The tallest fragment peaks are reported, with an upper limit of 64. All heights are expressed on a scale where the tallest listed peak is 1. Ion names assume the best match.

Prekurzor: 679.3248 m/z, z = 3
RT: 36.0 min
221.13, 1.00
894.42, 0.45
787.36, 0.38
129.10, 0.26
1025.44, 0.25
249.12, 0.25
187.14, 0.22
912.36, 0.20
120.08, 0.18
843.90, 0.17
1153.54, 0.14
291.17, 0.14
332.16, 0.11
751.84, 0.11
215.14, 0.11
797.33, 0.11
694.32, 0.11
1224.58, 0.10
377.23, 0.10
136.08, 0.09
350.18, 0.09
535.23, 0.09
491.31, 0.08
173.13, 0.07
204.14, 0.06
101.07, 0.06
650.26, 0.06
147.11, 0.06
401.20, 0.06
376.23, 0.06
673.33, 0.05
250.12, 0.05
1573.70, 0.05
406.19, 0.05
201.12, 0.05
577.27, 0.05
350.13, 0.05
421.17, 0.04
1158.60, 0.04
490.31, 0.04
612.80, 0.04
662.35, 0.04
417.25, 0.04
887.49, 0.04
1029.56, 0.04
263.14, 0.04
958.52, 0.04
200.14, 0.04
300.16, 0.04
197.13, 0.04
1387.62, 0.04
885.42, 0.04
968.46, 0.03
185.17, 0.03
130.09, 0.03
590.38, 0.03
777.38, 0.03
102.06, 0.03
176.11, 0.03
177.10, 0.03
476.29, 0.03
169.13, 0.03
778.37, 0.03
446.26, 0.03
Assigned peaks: 147.11: y(1)+ | 204.14: y(2)+ | 291.17: y(3)+ | 406.19: y(4)+ | 535.23: y(5)+ | 650.26: y(6)+ | 797.33: y(7)+ | 912.36: y(8)+ | 1025.44: y(9)+ | 1153.54: y(10)+ | 577.27: y(10)++ | 1224.58: y(11)+ | 612.80: y(11)++ | 694.32: y(12)++ | 751.84: y(13)++ | 1573.70: y(14)+ | 787.36: y(14)++ | 843.90: y(15)++ | 894.42: y(16)++ | 249.12: b(2)+ | 129.10: y(1)-H2O+ | 130.09: y(1)-NH3+ | 885.42: y(16)-H2O++ | 332.16: b(3)-H2O+ | 221.13: a(2)+ | 187.14: internal TI-CO | 197.13: internal TI-H2O | 200.14: internal AK | 215.14: internal TI | 300.16: internal IAD | 350.13: internal ADY | 401.20: internal TIAD | 421.17: internal ADYA | 476.29: internal YAKL | 102.06: imm. E | 120.08: imm. F | 136.08: imm. Y
Assignment: TFTIADYAKLDFDEDSGK
Conf.: firm, 99%
Also possible: -
Modifications: none | Precursor error: +5.1 ppm | Share of listed intensity explained: 81% | Bonds covered: 16 of 17 | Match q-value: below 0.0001 | Protein: S-layer protein (slp, Q6M088) | Protein positions: 430-447 | Species: Methanococcus maripaludis | Precursor neutral mass: 2034.953 Da | Order not shown by the fragments: T1-F2

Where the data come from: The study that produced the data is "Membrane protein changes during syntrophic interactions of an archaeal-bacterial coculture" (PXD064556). The study covers Nitratidesulfovibrio vulgaris str. Hildenborough and Methanococcus maripaludis S2. The sample: treatment: monoculture; material: whole cells; medium: CCMA medium, anaerobic, 37 °C; time: stationary phase. Proteolysis was carried out with trypsin. Data were collected with HCD fragmentation on Orbitrap Exploris 480.